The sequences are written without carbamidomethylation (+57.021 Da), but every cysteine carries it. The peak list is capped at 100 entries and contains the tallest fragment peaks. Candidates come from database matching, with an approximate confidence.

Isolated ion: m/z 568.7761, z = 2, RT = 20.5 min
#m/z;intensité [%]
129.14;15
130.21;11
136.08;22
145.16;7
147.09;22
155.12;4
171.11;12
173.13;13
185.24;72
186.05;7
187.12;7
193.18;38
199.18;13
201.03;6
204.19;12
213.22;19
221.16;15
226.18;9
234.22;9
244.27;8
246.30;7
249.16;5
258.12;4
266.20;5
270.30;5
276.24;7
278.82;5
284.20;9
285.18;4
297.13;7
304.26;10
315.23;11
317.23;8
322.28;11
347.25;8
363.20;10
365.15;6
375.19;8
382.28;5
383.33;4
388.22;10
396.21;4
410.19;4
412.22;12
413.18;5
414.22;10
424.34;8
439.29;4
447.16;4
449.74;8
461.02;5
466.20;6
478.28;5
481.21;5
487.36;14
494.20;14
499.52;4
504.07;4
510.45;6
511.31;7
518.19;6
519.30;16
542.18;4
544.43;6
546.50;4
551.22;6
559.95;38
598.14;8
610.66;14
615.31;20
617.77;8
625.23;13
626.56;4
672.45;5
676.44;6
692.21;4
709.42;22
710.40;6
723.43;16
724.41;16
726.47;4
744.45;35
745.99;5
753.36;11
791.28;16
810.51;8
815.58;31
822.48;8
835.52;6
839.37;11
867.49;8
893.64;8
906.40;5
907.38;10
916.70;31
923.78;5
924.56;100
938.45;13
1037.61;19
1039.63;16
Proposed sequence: VLGNQMMSEK, 99%
Formula: C46H81N13O16S2
Calculated monoisotopic mass: 1135.5366 Da
Matched intensity: 33%
Backbone bonds with an ion: 9 of 9
Source protein: Rho GTPase-activating protein 19 (ARHGAP19, Q14CB8)
Residues: 431-440
Precursor neutral mass: 1135.538 Da
Peak annotations: {"129.14": "y1-H2O", "147.09": "y1", "185.24": "a2", "213.22": "b2", "258.12": "y2-H2O", "270.30": "b3", "276.24": "y2", "363.20": "y3", "494.20": "y4", "519.30": "y9++", "559.95": "prec-H2O++", "625.23": "y5", "753.36": "y6", "867.49": "y7", "906.40": "y8-H2O", "907.38": "y8-NH3", "924.56": "y8", "1037.61": "y9"}

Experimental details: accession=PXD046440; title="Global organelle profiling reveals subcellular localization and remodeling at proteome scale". Species listed for the study: Homo sapiens and Human coronavirus OC43. Sample conditions: strain: HEK293; material: cells. The peptides result from digestion with trypsin. Recorded with HCD fragmentation (instrument: Orbitrap Fusion Lumos). MS2 resolution: low (0.5 m/z tolerance).